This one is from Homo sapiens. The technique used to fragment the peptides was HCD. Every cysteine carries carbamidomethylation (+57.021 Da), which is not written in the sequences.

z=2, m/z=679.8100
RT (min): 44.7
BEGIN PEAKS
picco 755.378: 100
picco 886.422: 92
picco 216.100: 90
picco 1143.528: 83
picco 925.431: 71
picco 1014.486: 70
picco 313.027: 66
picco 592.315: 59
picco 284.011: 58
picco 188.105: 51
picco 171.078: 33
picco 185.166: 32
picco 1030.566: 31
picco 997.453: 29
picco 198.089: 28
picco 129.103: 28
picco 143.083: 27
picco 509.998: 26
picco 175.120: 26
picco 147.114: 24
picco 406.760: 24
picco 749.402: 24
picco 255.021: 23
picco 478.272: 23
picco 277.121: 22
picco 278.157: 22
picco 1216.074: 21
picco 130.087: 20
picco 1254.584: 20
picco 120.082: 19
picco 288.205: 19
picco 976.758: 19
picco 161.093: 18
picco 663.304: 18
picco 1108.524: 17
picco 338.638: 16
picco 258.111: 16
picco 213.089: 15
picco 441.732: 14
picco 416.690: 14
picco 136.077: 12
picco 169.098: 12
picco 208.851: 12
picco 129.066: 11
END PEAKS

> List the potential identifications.
NTEQMYNSLMK
How sure: very likely

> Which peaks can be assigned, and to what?
y1 = 147.11 | y2 = 278.16 | y4 = 478.27 | y5 = 592.32 | y6 = 755.38 | y7 = 886.42 | y8 = 1014.49 | y9 = 1143.53 | b2 = 216.10 | y1-H2O = 129.10 | y1-NH3 = 130.09 | y8-NH3 = 997.45 | b2-H2O = 198.09 | a2 = 188.11 | int EQ = 258.11 | Imm-Y = 136.08